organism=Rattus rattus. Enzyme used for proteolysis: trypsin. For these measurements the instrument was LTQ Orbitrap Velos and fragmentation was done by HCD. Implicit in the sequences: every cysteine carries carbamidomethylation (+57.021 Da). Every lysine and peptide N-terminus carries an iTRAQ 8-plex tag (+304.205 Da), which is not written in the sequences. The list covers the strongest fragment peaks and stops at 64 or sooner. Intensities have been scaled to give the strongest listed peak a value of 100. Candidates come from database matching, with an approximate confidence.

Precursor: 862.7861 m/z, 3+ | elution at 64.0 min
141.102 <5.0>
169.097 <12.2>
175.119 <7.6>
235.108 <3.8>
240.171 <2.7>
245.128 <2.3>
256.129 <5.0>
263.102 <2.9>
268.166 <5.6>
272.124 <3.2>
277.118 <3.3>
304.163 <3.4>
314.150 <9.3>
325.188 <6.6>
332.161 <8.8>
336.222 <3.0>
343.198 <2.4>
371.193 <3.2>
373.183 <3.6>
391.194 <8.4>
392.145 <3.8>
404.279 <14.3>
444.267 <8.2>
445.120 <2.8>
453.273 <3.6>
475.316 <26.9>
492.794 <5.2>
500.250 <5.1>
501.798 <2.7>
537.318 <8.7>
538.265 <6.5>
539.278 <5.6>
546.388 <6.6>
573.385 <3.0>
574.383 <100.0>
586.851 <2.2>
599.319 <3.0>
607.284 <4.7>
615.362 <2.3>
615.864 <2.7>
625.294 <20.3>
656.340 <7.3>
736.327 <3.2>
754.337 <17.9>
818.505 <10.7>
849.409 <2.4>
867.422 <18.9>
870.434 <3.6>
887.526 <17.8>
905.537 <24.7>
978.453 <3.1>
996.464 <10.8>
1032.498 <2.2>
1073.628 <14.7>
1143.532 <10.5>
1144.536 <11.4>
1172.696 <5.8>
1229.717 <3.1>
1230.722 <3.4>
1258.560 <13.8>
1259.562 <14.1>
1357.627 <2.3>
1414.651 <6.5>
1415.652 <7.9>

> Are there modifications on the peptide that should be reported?
No reportable modification.

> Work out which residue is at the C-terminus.
Arginine, symbol R.

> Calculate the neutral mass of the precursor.
2585.336 Da, i.e. (m/z − 1.00728) × 3.

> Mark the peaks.
b_3 at 574.38; b_2 at 475.32; b_6 at 905.54; y_5 at 625.29; y_7 at 867.42; y_6 at 754.34; b_6-H2O at 887.53; b_8 at 1073.63; b_1 at 404.28; y_10 iso1 at 1259.56; y_10 at 1258.56; int. PA at 169.10; y_9 iso1 at 1144.54; y_8 at 996.46; b_5 at 818.51; y_9 at 1143.53; int. PFS-H2O at 314.15; int. PFS at 332.16; y_3 at 391.19; y_12 iso1 at 1415.65; y_1 at 175.12; int. PAVG at 325.19; a_3 at 546.39; y_4 at 538.27; y_12 at 1414.65; b_9 at 1172.70; int. PAVGVD at 539.28; int. AVP at 268.17; int. PFSPA at 500.25; int. SPA at 256.13; int. PA-CO at 141.10; y_5-H2O at 607.28; int. FS at 235.11; int. DFE at 392.15; y_3-H2O at 373.18; b_10 iso1 at 1230.72; y_2 at 304.16; int. FE at 277.12; y_6-H2O at 736.33; int. GVD at 272.12; int. VGVD at 371.19; b_10 at 1229.72; y_8-H2O at 978.45; int. PFSPAV at 599.32; int. DF at 263.10; y_7-H2O at 849.41; y_11 at 1357.63; int. PF at 245.13

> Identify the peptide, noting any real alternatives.
VAVPFSPAVGVDFELESFSER (99%)

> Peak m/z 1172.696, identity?
It is b_9 at m/z 1172.696: the first 9 residues (VAVPFSPAV), charge 1+.

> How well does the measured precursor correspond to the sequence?
Taking 862.7846 as the calculated m/z, the error equals +1.7 ppm.

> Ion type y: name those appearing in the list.
y1, y2, y3, y4, y5, y6, y7, y8, y9, y10, y11 and y12.